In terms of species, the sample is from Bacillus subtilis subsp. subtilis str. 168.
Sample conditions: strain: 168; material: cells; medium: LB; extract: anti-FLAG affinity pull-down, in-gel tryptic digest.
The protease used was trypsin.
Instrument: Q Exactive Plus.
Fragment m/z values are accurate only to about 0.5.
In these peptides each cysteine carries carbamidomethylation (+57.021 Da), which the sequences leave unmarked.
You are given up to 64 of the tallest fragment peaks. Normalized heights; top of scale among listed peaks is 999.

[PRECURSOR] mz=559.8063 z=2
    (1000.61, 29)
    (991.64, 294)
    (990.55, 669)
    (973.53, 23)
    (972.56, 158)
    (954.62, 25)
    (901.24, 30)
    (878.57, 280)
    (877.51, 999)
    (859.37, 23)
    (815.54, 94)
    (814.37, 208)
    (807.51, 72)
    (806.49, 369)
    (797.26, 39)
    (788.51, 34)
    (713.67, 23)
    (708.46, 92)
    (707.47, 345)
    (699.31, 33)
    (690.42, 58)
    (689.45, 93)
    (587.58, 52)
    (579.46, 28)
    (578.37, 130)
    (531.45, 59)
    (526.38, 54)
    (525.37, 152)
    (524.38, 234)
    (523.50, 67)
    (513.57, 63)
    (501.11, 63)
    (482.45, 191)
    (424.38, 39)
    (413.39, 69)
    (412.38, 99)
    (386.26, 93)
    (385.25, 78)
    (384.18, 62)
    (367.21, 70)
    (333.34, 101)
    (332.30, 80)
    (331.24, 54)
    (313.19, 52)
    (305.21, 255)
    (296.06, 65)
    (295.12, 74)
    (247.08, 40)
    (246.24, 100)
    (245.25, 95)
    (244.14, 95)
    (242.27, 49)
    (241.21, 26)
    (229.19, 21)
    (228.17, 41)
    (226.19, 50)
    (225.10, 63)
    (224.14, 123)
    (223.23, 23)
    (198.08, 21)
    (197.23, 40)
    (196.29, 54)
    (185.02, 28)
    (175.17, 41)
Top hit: KLAVQ[+0.9840]SADSAK
Estimated confidence: secure
Calculated mass: 1117.5979 Da
Error: +0.1 ppm
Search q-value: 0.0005
Measured neutral mass: 1117.598 Da
Peaks accounted for:
y3: 305.21
y5(2+): 246.24
y6: 578.37
y7: 707.47
y8: 806.49
y9: 877.51
y10: 990.55
b2: 242.27
b4: 412.38
b8: 814.37
b10: 972.56
y7-H2O: 689.45
y8-H2O: 788.51
b2-H2O: 224.14
b5-NH3: 524.38
b10-H2O: 954.62
y6+i: 579.46
y7+i: 708.46
y8+i: 807.51
b8+i: 815.54
y9+i: 878.57
y10+i: 991.64